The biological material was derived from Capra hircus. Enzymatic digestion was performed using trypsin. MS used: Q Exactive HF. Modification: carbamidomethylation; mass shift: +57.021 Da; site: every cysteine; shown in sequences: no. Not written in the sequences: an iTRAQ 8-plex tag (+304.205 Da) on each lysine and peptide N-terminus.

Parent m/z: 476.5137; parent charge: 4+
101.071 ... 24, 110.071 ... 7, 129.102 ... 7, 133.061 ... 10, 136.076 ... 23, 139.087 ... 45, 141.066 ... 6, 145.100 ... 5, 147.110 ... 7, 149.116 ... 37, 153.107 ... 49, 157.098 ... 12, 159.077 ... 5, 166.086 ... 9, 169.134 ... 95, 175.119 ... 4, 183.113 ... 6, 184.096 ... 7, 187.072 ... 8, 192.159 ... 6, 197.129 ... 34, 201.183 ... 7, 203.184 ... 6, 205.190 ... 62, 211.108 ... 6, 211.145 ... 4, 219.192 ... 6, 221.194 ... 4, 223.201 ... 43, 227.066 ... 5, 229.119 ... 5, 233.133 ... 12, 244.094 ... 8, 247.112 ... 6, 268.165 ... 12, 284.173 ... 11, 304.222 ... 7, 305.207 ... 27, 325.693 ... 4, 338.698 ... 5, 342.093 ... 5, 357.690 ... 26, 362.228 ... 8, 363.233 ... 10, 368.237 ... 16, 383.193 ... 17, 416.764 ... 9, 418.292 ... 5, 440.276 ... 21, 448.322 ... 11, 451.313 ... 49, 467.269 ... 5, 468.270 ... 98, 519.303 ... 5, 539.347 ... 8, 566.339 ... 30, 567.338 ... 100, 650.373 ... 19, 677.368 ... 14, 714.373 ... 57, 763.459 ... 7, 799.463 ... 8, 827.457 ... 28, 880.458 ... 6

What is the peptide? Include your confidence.
YVM[Oxidation]LPVADQDK (99%)

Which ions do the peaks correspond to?
  101.07 imm(Q)
  136.08 imm(Y)
  305.21 tag ion
  338.70 y3-H2O^2
  440.28 a1
  451.31 y1
  468.27 b1
  539.35 a2
  566.34 y2
  567.34 b2
  650.37 b3-CH4SO
  677.37 y3-NH3
  714.37 b3
  763.46 b4-CH4SO
  799.46 a4
  827.46 b4
  880.46 y5

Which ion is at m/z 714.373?
m/z 714.373 = b3; the first 3 residues (YVM), charge 1+.

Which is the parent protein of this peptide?
Haptoglobin (A0A8C2PHJ0), residues 427 to 437; number of other genes with the same peptide: 7.

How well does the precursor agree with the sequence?
From the calculated m/z, 476.5168, an error of -6.6 ppm follows.

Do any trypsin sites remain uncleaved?
Zero.